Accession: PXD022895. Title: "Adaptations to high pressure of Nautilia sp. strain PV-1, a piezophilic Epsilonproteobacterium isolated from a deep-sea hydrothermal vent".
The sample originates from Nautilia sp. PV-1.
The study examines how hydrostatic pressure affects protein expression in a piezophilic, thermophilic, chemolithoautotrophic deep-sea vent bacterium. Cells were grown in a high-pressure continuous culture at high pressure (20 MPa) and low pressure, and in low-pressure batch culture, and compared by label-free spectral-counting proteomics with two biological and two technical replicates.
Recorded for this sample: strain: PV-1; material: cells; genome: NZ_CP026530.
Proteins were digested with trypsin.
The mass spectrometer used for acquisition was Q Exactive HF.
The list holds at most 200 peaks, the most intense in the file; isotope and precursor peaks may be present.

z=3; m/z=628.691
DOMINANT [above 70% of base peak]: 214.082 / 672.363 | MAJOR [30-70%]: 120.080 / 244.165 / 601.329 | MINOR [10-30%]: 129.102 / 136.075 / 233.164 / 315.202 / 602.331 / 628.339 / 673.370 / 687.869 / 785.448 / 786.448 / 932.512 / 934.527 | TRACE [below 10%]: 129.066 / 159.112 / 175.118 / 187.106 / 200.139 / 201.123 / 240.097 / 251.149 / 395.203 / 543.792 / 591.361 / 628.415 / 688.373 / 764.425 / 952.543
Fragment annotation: {"244.17": "y2", "315.20": "y3", "601.33": "y6", "672.36": "y7", "785.45": "y8", "932.51": "y9", "952.54": "b9", "129.10": "y1-H2O", "240.10": "b2-H2O", "764.43": "b7-H2O", "934.53": "b9-H2O", "129.07": "int AG", "201.12": "int IS", "120.08": "F immonium", "602.33": "y6 13C", "673.37": "y7 13C", "786.45": "y8 13C"}
Ranking:
1) EQISKPVVAFIAGQTAPK (confidence 0.90)
Modified residues: none; Elemental formula: C86H142N22O25; Bond coverage: 6 of 17; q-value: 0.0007